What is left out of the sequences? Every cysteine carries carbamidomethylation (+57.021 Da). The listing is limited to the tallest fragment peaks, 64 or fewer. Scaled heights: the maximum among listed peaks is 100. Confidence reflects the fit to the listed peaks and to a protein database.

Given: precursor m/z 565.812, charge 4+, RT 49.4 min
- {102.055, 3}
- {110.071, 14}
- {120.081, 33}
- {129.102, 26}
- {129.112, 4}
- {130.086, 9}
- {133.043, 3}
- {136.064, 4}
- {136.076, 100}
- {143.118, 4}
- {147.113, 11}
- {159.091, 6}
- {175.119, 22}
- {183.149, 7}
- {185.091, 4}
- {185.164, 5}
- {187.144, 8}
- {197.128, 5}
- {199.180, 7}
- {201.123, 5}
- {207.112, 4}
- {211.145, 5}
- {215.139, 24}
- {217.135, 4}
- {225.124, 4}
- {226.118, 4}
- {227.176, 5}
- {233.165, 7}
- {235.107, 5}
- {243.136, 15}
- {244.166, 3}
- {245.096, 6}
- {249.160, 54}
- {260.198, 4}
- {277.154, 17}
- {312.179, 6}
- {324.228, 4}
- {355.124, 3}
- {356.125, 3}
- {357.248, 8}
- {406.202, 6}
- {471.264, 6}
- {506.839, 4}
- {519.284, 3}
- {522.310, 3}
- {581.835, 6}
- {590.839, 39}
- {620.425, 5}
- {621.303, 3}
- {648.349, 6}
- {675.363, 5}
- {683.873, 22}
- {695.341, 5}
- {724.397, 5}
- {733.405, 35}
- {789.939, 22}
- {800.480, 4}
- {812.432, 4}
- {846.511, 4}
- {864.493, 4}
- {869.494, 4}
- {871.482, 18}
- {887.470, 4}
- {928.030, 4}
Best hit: YLELYIVADHTLFLTRHR 99%
Elemental formula: C106H162N28O27 | Calculated mass: 2259.2164 Da | Share of listed intensity explained: 71% | Bonds covered: 11 of 17 | Precursor neutral mass: 2259.219 Da
Ions assigned: 175.119 y1, 312.179 y2, 522.310 y8++, 590.839 y9++, 648.349 y10++, 683.873 y11++, 733.405 y12++, 789.939 y13++, 871.482 y14++, 928.030 y15++, 277.154 b2, 406.202 b3, 519.284 b4, 581.835 y9-H2O++, 675.363 y11-NH3++, 724.397 y12-H2O++, 249.160 a2, 187.144 int TL-CO, 197.128 int TL-H2O, 215.139 int TL, 225.124 int LE-H2O, 243.136 int LE, 102.055 E immonium, 110.071 H immonium, 120.081 F immonium, 129.112 R immonium, 136.076 Y immonium

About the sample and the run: Sample details: run type: standard. The method of fragmentation was HCD. No biological sample was used; the peptides were synthesised.